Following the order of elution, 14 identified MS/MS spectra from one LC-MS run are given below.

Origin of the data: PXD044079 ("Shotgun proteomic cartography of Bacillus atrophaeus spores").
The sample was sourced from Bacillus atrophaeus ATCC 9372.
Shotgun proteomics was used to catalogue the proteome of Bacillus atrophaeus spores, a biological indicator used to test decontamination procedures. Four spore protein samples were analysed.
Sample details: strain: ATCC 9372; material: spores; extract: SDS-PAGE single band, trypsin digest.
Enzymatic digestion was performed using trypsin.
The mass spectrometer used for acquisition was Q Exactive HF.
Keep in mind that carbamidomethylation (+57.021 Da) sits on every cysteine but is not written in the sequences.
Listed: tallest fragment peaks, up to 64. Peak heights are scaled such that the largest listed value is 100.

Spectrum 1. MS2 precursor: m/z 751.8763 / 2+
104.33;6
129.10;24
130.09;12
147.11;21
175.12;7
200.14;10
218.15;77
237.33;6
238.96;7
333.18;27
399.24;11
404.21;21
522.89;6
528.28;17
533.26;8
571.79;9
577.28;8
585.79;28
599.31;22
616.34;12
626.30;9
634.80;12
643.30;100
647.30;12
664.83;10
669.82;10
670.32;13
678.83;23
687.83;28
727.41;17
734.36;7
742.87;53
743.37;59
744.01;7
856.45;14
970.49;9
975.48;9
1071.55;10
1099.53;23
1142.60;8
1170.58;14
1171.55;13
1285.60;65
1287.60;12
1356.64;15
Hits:
1) RLEEAKENEADAK | 0.99
Mods: none; Organism: Bacillus atrophaeus; Observed mass: 1501.738 Da
Ions assigned:
104.33;6 none
129.10;24 y1-18
130.09;12 y1-17
147.11;21 y1
175.12;7 none
200.14;10 y2-18
218.15;77 y2
237.33;6 none
238.96;7 none
333.18;27 y3
399.24;11 b3
404.21;21 y4
522.89;6 none
528.28;17 b4
533.26;8 y5
571.79;9 none
577.28;8 b10-17(2+)
585.79;28 b10(2+)
599.31;22 b5
616.34;12 none
626.30;9 none
634.80;12 b11-17(2+)
643.30;100 b11(2+)
647.30;12 y6
664.83;10 y12-18(2+)
669.82;10 b12-18(2+)
670.32;13 b12-17(2+)
678.83;23 b12(2+)
687.83;28 none
727.41;17 b6
734.36;7 none
742.87;53 p-18(2+)
743.37;59 p-17(2+)
744.01;7 none
856.45;14 b7
970.49;9 b8
975.48;9 y9
1071.55;10 a9
1099.53;23 b9
1142.60;8 none
1170.58;14 b10
1171.55;13 none
1285.60;65 b11
1287.60;12 none
1356.64;15 b12

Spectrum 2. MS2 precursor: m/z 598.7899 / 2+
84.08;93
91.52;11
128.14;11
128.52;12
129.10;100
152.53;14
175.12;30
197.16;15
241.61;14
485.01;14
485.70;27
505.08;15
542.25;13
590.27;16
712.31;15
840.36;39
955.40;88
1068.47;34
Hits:
1) KIDQYQMDR | 0.99
Mods: none; Organism: Bacillus atrophaeus; Observed mass: 1195.565 Da
Ions assigned:
84.08;93 imm(K-17)
91.52;11 none
128.14;11 none
128.52;12 none
129.10;100 none
152.53;14 none
175.12;30 y1
197.16;15 none
241.61;14 none
485.01;14 none
485.70;27 none
505.08;15 none
542.25;13 none
590.27;16 p-17(2+)
712.31;15 y5
840.36;39 y6
955.40;88 y7
1068.47;34 y8

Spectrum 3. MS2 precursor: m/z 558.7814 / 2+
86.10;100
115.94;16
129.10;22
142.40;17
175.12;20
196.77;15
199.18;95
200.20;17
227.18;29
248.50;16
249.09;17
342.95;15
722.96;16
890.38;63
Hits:
1) IIEAQEEER | 0.90
Mods: none; Organism: Bacillus atrophaeus; Observed mass: 1115.548 Da
Ions assigned:
86.10;100 imm(L/I)
115.94;16 none
129.10;22 none
142.40;17 none
175.12;20 y1
196.77;15 none
199.18;95 a2
200.20;17 none
227.18;29 b2
248.50;16 none
249.09;17 none
342.95;15 none
722.96;16 none
890.38;63 y7

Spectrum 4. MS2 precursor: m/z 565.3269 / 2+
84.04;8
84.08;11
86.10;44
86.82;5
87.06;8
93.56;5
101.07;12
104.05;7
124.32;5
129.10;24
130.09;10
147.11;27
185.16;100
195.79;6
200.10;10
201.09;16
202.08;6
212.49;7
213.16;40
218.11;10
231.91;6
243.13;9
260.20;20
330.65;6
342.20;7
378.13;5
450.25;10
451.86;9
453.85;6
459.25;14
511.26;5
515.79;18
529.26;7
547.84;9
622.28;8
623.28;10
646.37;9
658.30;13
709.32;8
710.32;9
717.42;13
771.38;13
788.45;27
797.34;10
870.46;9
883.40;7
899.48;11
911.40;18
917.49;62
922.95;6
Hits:
1) VIEAAKEEIK | 0.99
Mods: none; Organism: Bacillus atrophaeus; Observed mass: 1128.639 Da
Ions assigned:
84.04;8 imm(E-18)
84.08;11 imm(K-17)
86.10;44 imm(L/I)
86.82;5 none
87.06;8 none
93.56;5 none
101.07;12 none
104.05;7 none
124.32;5 none
129.10;24 y1-18
130.09;10 y1-17
147.11;27 y1
185.16;100 a2
195.79;6 none
200.10;10 none
201.09;16 internal EA
202.08;6 none
212.49;7 none
213.16;40 b2
218.11;10 none
231.91;6 none
243.13;9 internal IE
260.20;20 y2
330.65;6 none
342.20;7 b3
378.13;5 none
450.25;10 y8-18(2+)
451.86;9 none
453.85;6 none
459.25;14 y8(2+)
511.26;5 none
515.79;18 y9(2+)
529.26;7 none
547.84;9 none
622.28;8 none
623.28;10 none
646.37;9 y5
658.30;13 none
709.32;8 none
710.32;9 none
717.42;13 y6
771.38;13 none
788.45;27 y7
797.34;10 none
870.46;9 b8
883.40;7 none
899.48;11 y8-18
911.40;18 none
917.49;62 y8
922.95;6 none

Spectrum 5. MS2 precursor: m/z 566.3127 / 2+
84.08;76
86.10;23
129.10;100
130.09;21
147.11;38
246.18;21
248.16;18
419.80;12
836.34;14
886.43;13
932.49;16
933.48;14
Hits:
1) KAAALANMDVK | 0.90
Mods: none; Organism: Bacillus atrophaeus; Observed mass: 1130.611 Da
Ions assigned:
84.08;76 imm(K-17)
86.10;23 imm(L/I)
129.10;100 y1-18
130.09;21 y1-17
147.11;38 y1
246.18;21 y2
248.16;18 none
419.80;12 none
836.34;14 none
886.43;13 b9
932.49;16 y9
933.48;14 none

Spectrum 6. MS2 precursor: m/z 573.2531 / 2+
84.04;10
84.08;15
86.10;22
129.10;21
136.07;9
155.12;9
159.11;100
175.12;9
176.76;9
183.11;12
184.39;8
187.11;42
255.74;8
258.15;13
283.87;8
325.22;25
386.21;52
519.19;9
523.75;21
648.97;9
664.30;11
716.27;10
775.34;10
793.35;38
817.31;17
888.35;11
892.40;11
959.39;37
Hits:
1) SVAATCDYMK | 0.90
Mods: only the fixed ones; Organism: Bacillus atrophaeus; Observed mass: 1144.492 Da
Ions assigned:
84.04;10 none
84.08;15 imm(K-17)
86.10;22 none
129.10;21 y1-18
136.07;9 imm(Y)
155.12;9 none
159.11;100 a2
175.12;9 none
176.76;9 none
183.11;12 none
184.39;8 none
187.11;42 b2
255.74;8 none
258.15;13 b3
283.87;8 none
325.22;25 none
386.21;52 none
519.19;9 none
523.75;21 none
648.97;9 none
664.30;11 none
716.27;10 y5
775.34;10 none
793.35;38 none
817.31;17 y6
888.35;11 y7
892.40;11 none
959.39;37 y8

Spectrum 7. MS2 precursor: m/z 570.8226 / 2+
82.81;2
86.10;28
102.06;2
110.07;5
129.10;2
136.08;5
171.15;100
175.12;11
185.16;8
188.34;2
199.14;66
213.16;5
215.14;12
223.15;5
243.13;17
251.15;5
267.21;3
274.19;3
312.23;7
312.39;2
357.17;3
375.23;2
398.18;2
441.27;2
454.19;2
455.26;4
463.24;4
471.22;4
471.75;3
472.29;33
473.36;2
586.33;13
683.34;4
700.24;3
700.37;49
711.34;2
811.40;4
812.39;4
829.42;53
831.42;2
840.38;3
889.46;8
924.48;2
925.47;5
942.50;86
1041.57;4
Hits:
1) VVLENNPTVR | 0.99
Mods: none; Organism: Bacillus atrophaeus; Observed mass: 1139.631 Da
Ions assigned:
82.81;2 none
86.10;28 imm(L/I)
102.06;2 imm(E)
110.07;5 none
129.10;2 none
136.08;5 none
171.15;100 a2
175.12;11 y1
185.16;8 internal VL-28
188.34;2 none
199.14;66 b2
213.16;5 internal VL
215.14;12 internal LE-28
223.15;5 none
243.13;17 internal LE
251.15;5 none
267.21;3 none
274.19;3 y2
312.23;7 b3
312.39;2 none
357.17;3 internal LEN
375.23;2 y3
398.18;2 none
441.27;2 b4
454.19;2 none
455.26;4 y4-17
463.24;4 y8-17(2+)
471.22;4 internal LENN
471.75;3 y8(2+)
472.29;33 y4
473.36;2 none
586.33;13 y5
683.34;4 y6-17
700.24;3 none
700.37;49 y6
711.34;2 none
811.40;4 y7-18
812.39;4 y7-17
829.42;53 y7
831.42;2 none
840.38;3 none
889.46;8 none
924.48;2 y8-18
925.47;5 y8-17
942.50;86 y8
1041.57;4 y9

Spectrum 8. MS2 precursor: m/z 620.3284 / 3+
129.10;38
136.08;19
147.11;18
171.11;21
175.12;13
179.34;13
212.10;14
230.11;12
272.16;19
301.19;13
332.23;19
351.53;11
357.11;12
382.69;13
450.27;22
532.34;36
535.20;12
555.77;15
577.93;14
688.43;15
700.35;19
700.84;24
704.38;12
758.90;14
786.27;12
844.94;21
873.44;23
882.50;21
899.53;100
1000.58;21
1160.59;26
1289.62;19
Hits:
1) IGTAVQECTPNGVTVGKK | 0.99
Mods: only the fixed ones; Organism: Bacillus atrophaeus; Observed mass: 1857.963 Da
Ions assigned:
129.10;38 y1-18
136.08;19 none
147.11;18 y1
171.11;21 b2
175.12;13 none
179.34;13 none
212.10;14 internal PN
230.11;12 internal GTA
272.16;19 b3
301.19;13 none
332.23;19 y3
351.53;11 none
357.11;12 none
382.69;13 none
450.27;22 y9(2+)
532.34;36 y5
535.20;12 none
555.77;15 none
577.93;14 none
688.43;15 y7
700.35;19 y13-18(2+)
700.84;24 y13-17(2+)
704.38;12 none
758.90;14 y14(2+)
786.27;12 none
844.94;21 y16(2+)
873.44;23 y17(2+)
882.50;21 y9-17
899.53;100 y9
1000.58;21 y10
1160.59;26 y11
1289.62;19 none

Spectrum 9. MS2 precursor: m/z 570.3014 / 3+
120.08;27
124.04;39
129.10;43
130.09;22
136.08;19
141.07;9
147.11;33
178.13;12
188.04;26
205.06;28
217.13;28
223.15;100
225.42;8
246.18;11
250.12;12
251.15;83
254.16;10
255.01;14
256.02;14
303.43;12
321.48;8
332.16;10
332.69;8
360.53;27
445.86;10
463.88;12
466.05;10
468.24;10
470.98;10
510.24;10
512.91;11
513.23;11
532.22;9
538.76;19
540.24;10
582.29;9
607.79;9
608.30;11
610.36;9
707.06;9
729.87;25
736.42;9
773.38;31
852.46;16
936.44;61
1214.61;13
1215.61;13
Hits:
1) HLPFSFQNQHQVVK | 0.99
Mods: none; Organism: Bacillus atrophaeus; Observed mass: 1707.882 Da
Ions assigned:
120.08;27 imm(F)
124.04;39 none
129.10;43 y1-18
130.09;22 y1-17
136.08;19 none
141.07;9 none
147.11;33 y1
178.13;12 none
188.04;26 none
205.06;28 none
217.13;28 none
223.15;100 a2
225.42;8 none
246.18;11 y2
250.12;12 none
251.15;83 b2
254.16;10 none
255.01;14 none
256.02;14 none
303.43;12 none
321.48;8 none
332.16;10 internal PFS
332.69;8 none
360.53;27 none
445.86;10 none
463.88;12 none
466.05;10 none
468.24;10 none
470.98;10 none
510.24;10 none
512.91;11 none
513.23;11 none
532.22;9 none
538.76;19 none
540.24;10 none
582.29;9 b5
607.79;9 none
608.30;11 none
610.36;9 y5
707.06;9 none
729.87;25 y12(2+)
736.42;9 none
773.38;31 b13-17(2+)
852.46;16 y7
936.44;61 none
1214.61;13 y10
1215.61;13 y10+i

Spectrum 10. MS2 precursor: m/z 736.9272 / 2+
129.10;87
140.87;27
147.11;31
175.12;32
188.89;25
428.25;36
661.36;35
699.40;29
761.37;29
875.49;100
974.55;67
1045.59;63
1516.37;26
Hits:
1) KGEIAVTIGTSGAIR | 0.90
Mods: none; Organism: Bacillus atrophaeus; Observed mass: 1471.840 Da
Ions assigned:
129.10;87 none
140.87;27 none
147.11;31 none
175.12;32 y1
188.89;25 none
428.25;36 b4
661.36;35 y7
699.40;29 b7
761.37;29 none
875.49;100 y9
974.55;67 y10
1045.59;63 y11
1516.37;26 none

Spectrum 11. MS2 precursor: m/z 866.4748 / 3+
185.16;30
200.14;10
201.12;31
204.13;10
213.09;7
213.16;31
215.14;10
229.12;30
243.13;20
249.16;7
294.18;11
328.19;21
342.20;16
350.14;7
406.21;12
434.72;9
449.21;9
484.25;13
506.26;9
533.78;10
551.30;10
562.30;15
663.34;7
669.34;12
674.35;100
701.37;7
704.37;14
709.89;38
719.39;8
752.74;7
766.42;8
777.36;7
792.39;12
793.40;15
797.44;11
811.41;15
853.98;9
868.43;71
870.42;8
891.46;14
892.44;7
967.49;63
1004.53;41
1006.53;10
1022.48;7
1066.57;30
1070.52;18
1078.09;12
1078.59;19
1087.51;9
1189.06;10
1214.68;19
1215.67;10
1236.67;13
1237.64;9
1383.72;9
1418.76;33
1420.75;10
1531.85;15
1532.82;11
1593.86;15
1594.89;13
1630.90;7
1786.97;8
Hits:
1) VLETPDHVLPLFGLVVGHPANTSGK | 0.99
Mods: none; Organism: Bacillus atrophaeus; Observed mass: 2596.403 Da
Ions assigned:
185.16;30 a2
200.14;10 none
201.12;31 none
204.13;10 y2
213.09;7 internal PD
213.16;31 b2
215.14;10 internal LE-28
229.12;30 none
243.13;20 internal LE
249.16;7 none
294.18;11 none
328.19;21 none
342.20;16 b3
350.14;7 internal PDH
406.21;12 y8(2+)
434.72;9 y9(2+)
449.21;9 internal PDHV
484.25;13 y10(2+)
506.26;9 y5
533.78;10 y11(2+)
551.30;10 b10(2+)
562.30;15 internal PDHVL
663.34;7 none
669.34;12 none
674.35;100 y7
701.37;7 none
704.37;14 none
709.89;38 b13(2+)
719.39;8 none
752.74;7 y22(3+)
766.42;8 b14(2+)
777.36;7 none
792.39;12 b7
793.40;15 y8-18
797.44;11 y16(2+)
811.41;15 y8
853.98;9 y17(2+)
868.43;71 y9
870.42;8 none
891.46;14 b8
892.44;7 none
967.49;63 y10
1004.53;41 b9
1006.53;10 none
1022.48;7 none
1066.57;30 y11
1070.52;18 none
1078.09;12 y21(2+)
1078.59;19 y21(2+)+i
1087.51;9 none
1189.06;10 none
1214.68;19 b11
1215.67;10 none
1236.67;13 y13
1237.64;9 none
1383.72;9 y14
1418.76;33 b13
1420.75;10 none
1531.85;15 b14
1532.82;11 none
1593.86;15 y16
1594.89;13 none
1630.90;7 b15
1786.97;8 none

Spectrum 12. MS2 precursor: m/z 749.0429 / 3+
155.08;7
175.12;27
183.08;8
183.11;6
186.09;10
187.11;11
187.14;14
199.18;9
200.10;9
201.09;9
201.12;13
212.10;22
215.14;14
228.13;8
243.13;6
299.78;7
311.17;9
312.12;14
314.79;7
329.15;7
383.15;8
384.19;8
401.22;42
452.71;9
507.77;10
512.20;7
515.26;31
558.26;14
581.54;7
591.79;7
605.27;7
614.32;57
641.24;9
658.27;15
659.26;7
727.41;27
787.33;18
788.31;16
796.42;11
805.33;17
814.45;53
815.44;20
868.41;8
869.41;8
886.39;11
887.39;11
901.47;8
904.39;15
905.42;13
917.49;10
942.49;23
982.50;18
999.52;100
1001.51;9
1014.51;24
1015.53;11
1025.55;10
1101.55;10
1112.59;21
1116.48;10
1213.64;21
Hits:
1) QAEAEEFVQTLGQSLVNPER | 0.99
Mods: none; Organism: Bacillus atrophaeus; Observed mass: 2244.107 Da
Ions assigned:
155.08;7 none
175.12;27 y1
183.08;8 b2-17
183.11;6 internal SL-18
186.09;10 internal GQ
187.11;11 none
187.14;14 internal TL-28
199.18;9 none
200.10;9 b2
201.09;9 internal AE
201.12;13 internal SL
212.10;22 internal NP
215.14;14 internal TL
228.13;8 internal VQ
243.13;6 none
299.78;7 none
311.17;9 internal VNP
312.12;14 b3-17
314.79;7 none
329.15;7 b3
383.15;8 b4-17
384.19;8 y3-17
401.22;42 y3
452.71;9 none
507.77;10 none
512.20;7 b5-17
515.26;31 y4
558.26;14 none
581.54;7 none
591.79;7 none
605.27;7 none
614.32;57 y5
641.24;9 b6-17
658.27;15 b6
659.26;7 none
727.41;27 y6
787.33;18 b7-18
788.31;16 b7-17
796.42;11 y7-18
805.33;17 b7
814.45;53 y7
815.44;20 none
868.41;8 none
869.41;8 none
886.39;11 b8-18
887.39;11 b8-17
901.47;8 none
904.39;15 b8
905.42;13 none
917.49;10 none
942.49;23 y8
982.50;18 y9-17
999.52;100 y9
1001.51;9 none
1014.51;24 y18-18(2+)
1015.53;11 none
1025.55;10 none
1101.55;10 none
1112.59;21 y10
1116.48;10 b10-17
1213.64;21 y11

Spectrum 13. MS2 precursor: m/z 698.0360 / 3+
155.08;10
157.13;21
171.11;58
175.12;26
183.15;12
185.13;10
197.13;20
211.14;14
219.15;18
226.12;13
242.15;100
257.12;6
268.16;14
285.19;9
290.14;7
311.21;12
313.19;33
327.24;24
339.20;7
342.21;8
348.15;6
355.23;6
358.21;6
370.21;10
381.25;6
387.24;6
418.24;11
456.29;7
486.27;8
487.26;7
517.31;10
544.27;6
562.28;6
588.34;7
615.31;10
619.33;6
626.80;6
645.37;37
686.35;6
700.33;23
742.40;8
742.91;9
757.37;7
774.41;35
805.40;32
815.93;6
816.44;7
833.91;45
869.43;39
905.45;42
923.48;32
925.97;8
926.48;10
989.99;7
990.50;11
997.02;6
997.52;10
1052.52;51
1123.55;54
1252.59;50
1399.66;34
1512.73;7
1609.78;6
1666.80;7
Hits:
1) IGAIAGPLFEAFMEGAVKDR | 0.99
Mods: none; Organism: Bacillus atrophaeus; Observed mass: 2091.086 Da
Ions assigned:
155.08;10 internal GP
157.13;21 internal AI-28
171.11;58 b2
175.12;26 y1
183.15;12 internal PL-28
185.13;10 internal AI
197.13;20 none
211.14;14 internal PL
219.15;18 none
226.12;13 internal AGP
242.15;100 b3
257.12;6 none
268.16;14 internal GPL
285.19;9 none
290.14;7 y2
311.21;12 none
313.19;33 internal GAIA
327.24;24 a4
339.20;7 internal IAGP
342.21;8 none
348.15;6 internal FEA
355.23;6 b4
358.21;6 internal PLF
370.21;10 none
381.25;6 none
387.24;6 none
418.24;11 y3
456.29;7 none
486.27;8 none
487.26;7 none
517.31;10 y4
544.27;6 none
562.28;6 y10(2+)
588.34;7 y5
615.31;10 none
619.33;6 none
626.80;6 y11(2+)
645.37;37 y6
686.35;6 none
700.33;23 y12(2+)
742.40;8 none
742.91;9 none
757.37;7 y7-17
774.41;35 y7
805.40;32 y14(2+)
815.93;6 none
816.44;7 none
833.91;45 y15(2+)
869.43;39 y16(2+)
905.45;42 y8
923.48;32 none
925.97;8 y17(2+)
926.48;10 y17(2+)+i
989.99;7 y19(2+)
990.50;11 y19(2+)+i
997.02;6 none
997.52;10 none
1052.52;51 y9
1123.55;54 y10
1252.59;50 y11
1399.66;34 y12
1512.73;7 none
1609.78;6 y14
1666.80;7 y15

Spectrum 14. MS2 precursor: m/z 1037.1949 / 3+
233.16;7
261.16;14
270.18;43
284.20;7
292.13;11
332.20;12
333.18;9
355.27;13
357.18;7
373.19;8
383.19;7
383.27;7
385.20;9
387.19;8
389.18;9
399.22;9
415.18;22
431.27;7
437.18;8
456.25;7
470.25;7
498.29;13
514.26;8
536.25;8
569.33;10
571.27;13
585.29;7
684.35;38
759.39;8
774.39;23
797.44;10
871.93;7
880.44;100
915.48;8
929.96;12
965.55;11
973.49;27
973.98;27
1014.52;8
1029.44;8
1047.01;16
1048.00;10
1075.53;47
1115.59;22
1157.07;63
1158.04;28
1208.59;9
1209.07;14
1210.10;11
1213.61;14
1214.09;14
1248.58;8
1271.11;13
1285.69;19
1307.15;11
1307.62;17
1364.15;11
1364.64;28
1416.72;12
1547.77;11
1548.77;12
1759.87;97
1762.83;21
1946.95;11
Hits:
1) VGLIDADIYGFSVPDMMGITVRPTVEGEK | 0.99
Mods: none; Organism: Bacillus atrophaeus; Observed mass: 3108.563 Da
Ions assigned:
233.16;7 none
261.16;14 none
270.18;43 b3
284.20;7 internal GLI
292.13;11 internal GFS
332.20;12 none
333.18;9 y3
355.27;13 a4
357.18;7 none
373.19;8 none
383.19;7 none
383.27;7 b4
385.20;9 none
387.19;8 internal TVEG
389.18;9 none
399.22;9 internal GLID
415.18;22 internal IDAD
431.27;7 none
437.18;8 none
456.25;7 none
470.25;7 none
498.29;13 b5
514.26;8 none
536.25;8 none
569.33;10 b6
571.27;13 none
585.29;7 none
684.35;38 b7
759.39;8 y7
774.39;23 y14(2+)
797.44;10 b8
871.93;7 y16-17(2+)
880.44;100 y16(2+)
915.48;8 y8
929.96;12 y17(2+)
965.55;11 none
973.49;27 y18(2+)
973.98;27 none
1014.52;8 none
1029.44;8 none
1047.01;16 y19(2+)
1048.00;10 none
1075.53;47 y20(2+)
1115.59;22 y10
1157.07;63 y21(2+)
1158.04;28 none
1208.59;9 none
1209.07;14 none
1210.10;11 none
1213.61;14 y22(2+)
1214.09;14 none
1248.58;8 none
1271.11;13 y23(2+)
1285.69;19 y12
1307.15;11 none
1307.62;17 none
1364.15;11 y25(2+)
1364.64;28 none
1416.72;12 none
1547.77;11 y14
1548.77;12 y14+i
1759.87;97 y16
1762.83;21 none
1946.95;11 none